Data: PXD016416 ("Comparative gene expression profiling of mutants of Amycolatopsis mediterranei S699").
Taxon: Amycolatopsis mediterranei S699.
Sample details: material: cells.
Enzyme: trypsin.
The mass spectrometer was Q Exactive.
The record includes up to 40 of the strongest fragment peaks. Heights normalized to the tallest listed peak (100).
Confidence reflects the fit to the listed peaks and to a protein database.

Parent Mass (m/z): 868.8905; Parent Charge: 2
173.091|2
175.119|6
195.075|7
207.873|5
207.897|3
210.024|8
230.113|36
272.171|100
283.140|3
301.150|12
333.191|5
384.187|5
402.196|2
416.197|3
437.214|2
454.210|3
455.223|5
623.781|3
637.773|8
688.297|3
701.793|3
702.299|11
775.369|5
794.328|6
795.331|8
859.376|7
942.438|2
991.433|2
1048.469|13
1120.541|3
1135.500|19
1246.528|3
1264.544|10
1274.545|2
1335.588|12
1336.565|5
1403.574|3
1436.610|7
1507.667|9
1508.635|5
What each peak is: 175.119 [y1]; 272.171 [y2]; 775.369 [y6]; 991.433 [y8]; 1048.469 [y9]; 1135.500 [y10]; 1264.544 [y11]; 1335.588 [y12]; 1436.610 [y13]; 1507.667 [y14]; 230.113 [b2]; 301.150 [b3]; 402.196 [b4]; 1246.528 [y11-H2O]; 623.781 [y11-H2O 2+]; 283.140 [b3-H2O]; 384.187 [b4-H2O]; 455.223 [b5-H2O]; 173.091 [int AT]
Possible peptides:
- TQATAESGTDTWTDPR | very strong
Modifications: none | Molecular formula: C71H109N21O30 | Theoretical neutral mass: 1735.7649 Da | Backbone bonds with an ion: 10 of 15 | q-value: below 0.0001 | Protein match: Acetyl-CoA acetyltransferase (RAM_41655, A0A9R0UDH0) | Residues: 146-161 | Order taken from the database: T1-Q2, T9-D10, T11-D14